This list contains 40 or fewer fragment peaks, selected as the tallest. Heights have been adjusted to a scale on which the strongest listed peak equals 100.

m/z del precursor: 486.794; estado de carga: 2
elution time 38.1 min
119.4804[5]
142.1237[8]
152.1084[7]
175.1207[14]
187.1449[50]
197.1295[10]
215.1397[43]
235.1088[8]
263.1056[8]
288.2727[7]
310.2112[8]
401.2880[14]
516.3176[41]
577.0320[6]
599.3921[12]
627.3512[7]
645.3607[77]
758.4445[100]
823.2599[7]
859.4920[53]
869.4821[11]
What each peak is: 175.12 [y1], 187.14 [a2], 197.13 [b2-H2O], 215.14 [b2], 310.21 [b3-H2O], 401.29 [y3], 516.32 [y4], 627.35 [y5-H2O], 645.36 [y5], 758.44 [y6], 859.49 [y7]
Leading candidate: LTIEDLIR
Certainty: 0.99
Molecular formula: C43H77N11O14 | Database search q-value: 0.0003 | Protein: Pilus assembly protein CpaF (C3Y92_04995, A0A4V0YQK6) | Residues: 202-209 | Measured neutral mass: 971.573 Da | Residues whose order the peaks leave open: none

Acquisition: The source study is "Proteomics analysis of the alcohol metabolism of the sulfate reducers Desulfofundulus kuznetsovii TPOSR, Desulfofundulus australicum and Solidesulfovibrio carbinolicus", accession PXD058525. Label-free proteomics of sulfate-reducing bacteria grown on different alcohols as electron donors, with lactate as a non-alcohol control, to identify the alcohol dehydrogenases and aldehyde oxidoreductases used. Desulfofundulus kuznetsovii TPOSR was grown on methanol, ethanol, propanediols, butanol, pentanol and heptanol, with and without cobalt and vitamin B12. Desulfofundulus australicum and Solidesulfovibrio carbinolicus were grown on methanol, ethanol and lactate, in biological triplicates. The sample: material: cells; genotype: wild type; treatment: electron donor: methanol; dose: 20 mM; medium: sulfate basal medium with cobalt and vitamin B12; time: mid-exponential phase. The protease used was trypsin. Instrument: Orbitrap Exploris 480, HCD.